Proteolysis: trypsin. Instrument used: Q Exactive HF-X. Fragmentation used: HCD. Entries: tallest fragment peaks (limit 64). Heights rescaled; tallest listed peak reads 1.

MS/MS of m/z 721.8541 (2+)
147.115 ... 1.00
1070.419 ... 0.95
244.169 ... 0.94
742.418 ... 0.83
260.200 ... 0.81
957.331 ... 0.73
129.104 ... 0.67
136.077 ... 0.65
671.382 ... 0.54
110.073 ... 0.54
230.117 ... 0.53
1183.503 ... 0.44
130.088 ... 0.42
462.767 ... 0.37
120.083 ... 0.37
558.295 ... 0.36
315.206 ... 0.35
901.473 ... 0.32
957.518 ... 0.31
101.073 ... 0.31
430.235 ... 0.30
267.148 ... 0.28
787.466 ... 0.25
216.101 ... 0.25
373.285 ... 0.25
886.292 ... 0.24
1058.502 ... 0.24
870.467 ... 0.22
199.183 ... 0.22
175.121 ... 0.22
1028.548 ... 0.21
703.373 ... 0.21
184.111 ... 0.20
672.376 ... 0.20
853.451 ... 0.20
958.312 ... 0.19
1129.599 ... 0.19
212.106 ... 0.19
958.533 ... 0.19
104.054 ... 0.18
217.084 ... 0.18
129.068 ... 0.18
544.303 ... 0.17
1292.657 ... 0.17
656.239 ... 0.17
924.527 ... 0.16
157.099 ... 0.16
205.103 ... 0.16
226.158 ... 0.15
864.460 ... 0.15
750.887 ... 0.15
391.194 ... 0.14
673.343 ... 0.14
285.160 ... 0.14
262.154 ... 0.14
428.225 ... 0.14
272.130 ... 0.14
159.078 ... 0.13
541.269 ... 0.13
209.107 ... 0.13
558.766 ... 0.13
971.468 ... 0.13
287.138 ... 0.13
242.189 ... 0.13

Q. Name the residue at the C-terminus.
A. Lysine, written K.

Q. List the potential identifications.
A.
- [Gln->pyro-Glu]-QEDYHDDAIILK: high

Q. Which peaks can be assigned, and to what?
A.
m/z 101.073: immonium Q
m/z 110.073: immonium H
m/z 129.104: y1-H2O
m/z 130.088: y1-NH3
m/z 136.077: immonium Y
m/z 147.115: y1
m/z 242.189: y2-H2O
m/z 260.200: y2
m/z 373.285: y3
m/z 462.767: y8++
m/z 544.303: y9++
m/z 656.239: b5
m/z 787.466: y7
m/z 886.292: b7
m/z 924.527: y8
m/z 957.331: b8
m/z 1070.419: b9
m/z 1183.503: b10
Apparently also in the isolation window: AGTMTTVHAYTASQALQDAPK [z=3] - b2 129.068, b3 230.117, y2 244.169, y3 315.206, y4 430.235, y5 558.295, y6 671.382, y7 742.418, y9 957.518, y10 1028.548, y11 1129.599, y12 1292.657